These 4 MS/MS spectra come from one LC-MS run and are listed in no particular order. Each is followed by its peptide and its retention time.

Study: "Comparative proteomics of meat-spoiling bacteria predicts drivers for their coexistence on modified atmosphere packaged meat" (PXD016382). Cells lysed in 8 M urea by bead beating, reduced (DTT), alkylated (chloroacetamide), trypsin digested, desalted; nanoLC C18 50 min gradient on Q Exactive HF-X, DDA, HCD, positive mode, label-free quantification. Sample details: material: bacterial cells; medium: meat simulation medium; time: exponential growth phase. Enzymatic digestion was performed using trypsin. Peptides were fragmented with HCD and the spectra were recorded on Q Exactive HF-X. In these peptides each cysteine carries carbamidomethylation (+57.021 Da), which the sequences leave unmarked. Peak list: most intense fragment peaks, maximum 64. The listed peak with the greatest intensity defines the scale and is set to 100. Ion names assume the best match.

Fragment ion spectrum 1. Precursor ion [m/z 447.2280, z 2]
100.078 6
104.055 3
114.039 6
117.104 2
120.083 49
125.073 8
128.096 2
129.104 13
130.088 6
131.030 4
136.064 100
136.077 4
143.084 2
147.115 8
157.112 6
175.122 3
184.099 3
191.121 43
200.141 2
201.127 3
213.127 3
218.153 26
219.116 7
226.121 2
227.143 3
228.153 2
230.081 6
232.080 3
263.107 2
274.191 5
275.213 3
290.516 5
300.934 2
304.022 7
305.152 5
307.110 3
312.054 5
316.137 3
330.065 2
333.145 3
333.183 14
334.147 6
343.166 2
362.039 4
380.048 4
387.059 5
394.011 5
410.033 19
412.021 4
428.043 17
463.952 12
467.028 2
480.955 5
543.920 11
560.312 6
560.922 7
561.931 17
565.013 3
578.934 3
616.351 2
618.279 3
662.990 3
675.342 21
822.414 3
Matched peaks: 120.083 (immonium F) | 129.104 (y1-H2O) | 130.088 (y1-NH3) | 147.115 (y1) | 191.121 (a2) | 200.141 (y2-H2O) | 201.127 (y2-NH3) | 218.153 (y2) | 219.116 (b2) | 316.137 (b3-H2O) | 333.183 (y3) | 334.147 (b3) | 343.166 (DNI internal) | 560.312 (y5) | 675.342 (y6) | 822.414 (y7)
Putative IDs:
  AFDNIN[Deamidated]AK	0.98
Retention time: 33.0 min

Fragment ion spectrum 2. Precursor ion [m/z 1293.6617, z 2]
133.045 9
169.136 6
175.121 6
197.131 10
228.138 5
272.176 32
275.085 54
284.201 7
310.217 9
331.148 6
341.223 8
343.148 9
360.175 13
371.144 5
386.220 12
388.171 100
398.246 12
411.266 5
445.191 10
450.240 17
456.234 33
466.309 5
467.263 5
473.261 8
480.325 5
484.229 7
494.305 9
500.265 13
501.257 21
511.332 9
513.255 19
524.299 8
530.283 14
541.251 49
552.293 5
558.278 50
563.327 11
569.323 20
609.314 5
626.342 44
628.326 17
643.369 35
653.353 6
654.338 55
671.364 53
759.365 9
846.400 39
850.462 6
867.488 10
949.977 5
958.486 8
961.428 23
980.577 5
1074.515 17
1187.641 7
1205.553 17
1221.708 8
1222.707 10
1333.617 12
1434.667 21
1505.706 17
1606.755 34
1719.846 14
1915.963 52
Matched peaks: 133.045 (a1) | 169.136 (PV-CO internal) | 175.121 (y1) | 197.131 (PV internal) | 228.138 (NL internal) | 272.176 (y2) | 275.085 (b2) | 284.201 (LLG internal) | 310.217 (LPV internal) | 341.223 (NLL internal) | 360.175 (a3) | 371.144 (b3-NH3) | 386.220 (y3) | 388.171 (b3) | 398.246 (NLLG internal) | 411.266 (PVIT internal) | 473.261 (a4) | 484.229 (b4-NH3) | 500.265 (y4) | 501.257 (b4) | 530.283 (a5) | 541.251 (b5-NH3) | 558.278 (b5) | 628.326 (y5) | 643.369 (a6) | 653.353 (b6-H2O) | 654.338 (b6-NH3) | 671.364 (b6) | 759.365 (y6) | 846.400 (y7) | 850.462 (b8-NH3) | 867.488 (b8) | 949.977 (y17-NH3 2+) | 958.486 (y17 2+) | 961.428 (y8) | 980.577 (b9) | 1074.515 (y9) | 1205.553 (y10) | 1333.617 (y11) | 1434.667 (y12) | 1505.706 (y13) | 1606.755 (y14) | 1719.846 (y15) | 1915.963 (y17)
Putative IDs:
  CNLLGLPVITATQMLDSMQNNPR	0.99
Retention time: 69.2 min

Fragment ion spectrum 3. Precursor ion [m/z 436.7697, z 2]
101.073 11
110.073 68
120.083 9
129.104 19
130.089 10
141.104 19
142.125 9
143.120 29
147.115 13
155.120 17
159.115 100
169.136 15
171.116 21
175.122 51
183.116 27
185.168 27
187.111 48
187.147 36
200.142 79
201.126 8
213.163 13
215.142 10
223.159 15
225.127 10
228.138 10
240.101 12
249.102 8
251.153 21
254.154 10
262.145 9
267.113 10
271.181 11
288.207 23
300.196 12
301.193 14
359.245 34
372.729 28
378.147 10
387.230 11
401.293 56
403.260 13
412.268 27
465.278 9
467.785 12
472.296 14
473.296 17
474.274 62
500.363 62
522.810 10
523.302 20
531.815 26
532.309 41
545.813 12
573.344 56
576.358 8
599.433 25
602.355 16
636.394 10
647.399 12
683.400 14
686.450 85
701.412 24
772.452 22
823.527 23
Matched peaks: 159.115 (a2) | 175.122 (y1) | 187.111 (b2) | 271.181 (y2-NH3) | 288.207 (y2) | 300.196 (b3) | 359.245 (y3) | 474.274 (y4) | 573.344 (y5)
Putative IDs:
  SVIVN[Deamidated]ALR	0.99
Retention time: 40.8 min

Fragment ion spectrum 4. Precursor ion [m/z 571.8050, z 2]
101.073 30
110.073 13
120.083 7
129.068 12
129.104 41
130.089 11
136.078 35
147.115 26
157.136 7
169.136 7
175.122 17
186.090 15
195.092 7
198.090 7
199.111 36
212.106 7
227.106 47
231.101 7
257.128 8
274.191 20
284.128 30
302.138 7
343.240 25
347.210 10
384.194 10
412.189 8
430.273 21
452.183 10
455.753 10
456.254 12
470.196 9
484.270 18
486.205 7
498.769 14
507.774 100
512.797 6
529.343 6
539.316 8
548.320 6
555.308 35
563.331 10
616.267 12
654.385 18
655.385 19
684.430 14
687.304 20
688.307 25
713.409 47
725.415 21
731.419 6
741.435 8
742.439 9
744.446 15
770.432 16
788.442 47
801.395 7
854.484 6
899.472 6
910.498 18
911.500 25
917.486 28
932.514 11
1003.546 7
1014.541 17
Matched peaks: 101.073 (a2) | 129.068 (b2) | 129.104 (y1-H2O) | 130.089 (y1-NH3) | 147.115 (y1) | 284.128 (PEG internal) | 343.240 (y3) | 384.194 (a5) | 412.189 (b5) | 430.273 (y4) | 486.205 (PEGW[Oxidation] internal) | 498.769 (y9-H2O 2+) | 507.774 (y9 2+) | 529.343 (y5) | 713.409 (y6-H2O) | 731.419 (y6) | 770.432 (y7-H2O) | 788.442 (y7) | 899.472 (y8-H2O) | 917.486 (y8) | 1014.541 (y9)
Putative IDs:
  GAPEGW[Oxidation]VSPVK	0.90
Retention time: 39.5 min